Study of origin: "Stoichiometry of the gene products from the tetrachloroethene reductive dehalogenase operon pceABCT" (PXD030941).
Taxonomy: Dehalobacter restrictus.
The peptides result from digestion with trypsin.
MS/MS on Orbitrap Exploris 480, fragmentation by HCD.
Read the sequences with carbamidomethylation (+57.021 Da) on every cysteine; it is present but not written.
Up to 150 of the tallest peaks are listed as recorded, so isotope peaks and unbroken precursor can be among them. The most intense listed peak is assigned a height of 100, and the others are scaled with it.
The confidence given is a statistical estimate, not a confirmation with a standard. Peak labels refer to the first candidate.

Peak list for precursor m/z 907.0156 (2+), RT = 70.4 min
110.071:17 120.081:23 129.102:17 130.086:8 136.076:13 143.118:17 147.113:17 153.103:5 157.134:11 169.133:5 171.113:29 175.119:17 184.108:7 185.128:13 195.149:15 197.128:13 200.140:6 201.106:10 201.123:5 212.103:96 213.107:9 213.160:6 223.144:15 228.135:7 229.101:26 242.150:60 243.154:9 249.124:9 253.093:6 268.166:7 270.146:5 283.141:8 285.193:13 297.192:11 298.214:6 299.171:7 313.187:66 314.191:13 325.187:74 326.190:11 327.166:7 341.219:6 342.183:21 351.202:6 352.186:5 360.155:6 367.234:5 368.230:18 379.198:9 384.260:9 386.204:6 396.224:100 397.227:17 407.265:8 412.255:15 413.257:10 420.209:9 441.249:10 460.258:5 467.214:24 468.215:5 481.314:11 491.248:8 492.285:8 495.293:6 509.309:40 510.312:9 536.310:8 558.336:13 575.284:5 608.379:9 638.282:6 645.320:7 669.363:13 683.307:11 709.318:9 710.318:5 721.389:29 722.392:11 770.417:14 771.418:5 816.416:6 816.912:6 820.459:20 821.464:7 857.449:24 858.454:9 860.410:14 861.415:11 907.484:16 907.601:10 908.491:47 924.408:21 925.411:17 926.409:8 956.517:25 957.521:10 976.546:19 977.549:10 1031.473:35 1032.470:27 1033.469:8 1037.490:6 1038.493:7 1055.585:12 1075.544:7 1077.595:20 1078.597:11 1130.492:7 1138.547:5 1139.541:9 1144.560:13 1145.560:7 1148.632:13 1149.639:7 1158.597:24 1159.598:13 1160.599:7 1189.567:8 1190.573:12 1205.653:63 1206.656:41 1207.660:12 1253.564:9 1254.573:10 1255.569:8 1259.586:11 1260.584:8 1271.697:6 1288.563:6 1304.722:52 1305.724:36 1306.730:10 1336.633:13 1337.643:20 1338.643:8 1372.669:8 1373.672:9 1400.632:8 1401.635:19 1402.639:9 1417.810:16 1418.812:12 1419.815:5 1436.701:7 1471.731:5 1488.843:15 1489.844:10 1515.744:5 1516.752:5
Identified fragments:
396.224 b4
212.103 b2
325.187 b3
1205.653 y12
1304.722 y13
1206.656 y12 isotope
509.309 b5
1305.724 y13 isotope
721.389 y6
120.081 immonium F
1077.595 y10
820.459 y7
976.546 y9
368.230 a4
397.227 b4 isotope
147.113 y1
129.102 y1-H2O
1417.810 y14
1488.843 y15
1148.632 y11
1418.812 y14 isotope
1207.660 y12 2nd isotope
722.392 y6 isotope
1078.597 y10 isotope
326.190 b3 isotope
481.314 a5
297.192 a3
1489.844 y15 isotope
1306.730 y13 2nd isotope
977.549 y9 isotope
608.379 b6
379.198 b4-NH3
510.312 b5 isotope
213.107 b2 isotope
492.285 b5-NH3
130.086 y1-NH3
536.310 y4
407.265 y3
1149.639 y11 isotope
299.171 NIA internal
228.135 VGA internal
184.108 a2
821.464 y7 isotope
341.219 AIVG internal
298.214 IAI internal
1419.815 y14 2nd isotope
Top candidate: PNIAIVGATGVVGQEFLK (98%)
Modified residues: none
Error: +1.2 ppm
Explained intensity: 43%
Cleavages seen: 13 of 17
Species: Dehalobacter restrictus
Neutral mass: 1812.017 Da
Order taken from the database: P1-N2, G10-V11, G13-Q14, F16-L17
Likely interfering peptide: AVAAVFDTISQAM(+15.99)ASGEK (2+), giving b2 171.113, b3 242.150, b4 313.187, b5 412.255, y4 420.209, y5 491.248, y6 638.282, y7 709.318, y9 924.408, y10 1037.490, y11 1138.547, y12 1253.564, y13 1400.632